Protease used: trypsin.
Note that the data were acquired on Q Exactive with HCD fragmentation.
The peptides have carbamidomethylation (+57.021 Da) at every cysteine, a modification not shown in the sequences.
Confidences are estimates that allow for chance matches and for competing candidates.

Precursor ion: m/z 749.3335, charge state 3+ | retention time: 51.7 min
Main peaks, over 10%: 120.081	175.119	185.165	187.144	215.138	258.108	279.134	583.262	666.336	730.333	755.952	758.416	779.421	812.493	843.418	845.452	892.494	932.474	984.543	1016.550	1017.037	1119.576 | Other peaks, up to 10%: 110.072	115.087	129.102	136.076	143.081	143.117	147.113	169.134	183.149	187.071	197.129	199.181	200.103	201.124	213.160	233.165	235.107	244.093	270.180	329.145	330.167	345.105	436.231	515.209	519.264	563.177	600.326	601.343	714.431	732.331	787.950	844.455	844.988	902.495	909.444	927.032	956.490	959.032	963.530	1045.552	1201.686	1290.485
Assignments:
y1 175.119
y3 436.231
y4 583.262
y5 730.333
y6 843.418
b2 143.081
b3 200.103
b4 329.145
b6 515.209
b14 1290.485
y4-64 519.264
y5-64 666.336
y6-64 779.421
a2 115.087
int GDA 244.093
int AGE 258.108
immonium F 120.081
Proposed peptide: AAGEADAAM[+15.9949]QDGDALIFM[+15.9949]NFR, probability 99%
PTMs: oxidation on M9 and oxidation on M18; Elemental formula: C94H144N26O34S2; Calculated mass: 2244.9780 Da; Precursor mass error: +0.3 ppm; Backbone bonds with an ion: 10 of 20; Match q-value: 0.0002; Observed mass: 2244.979 Da; Order taken from the database: A5-D6, A7-A14, N19-F20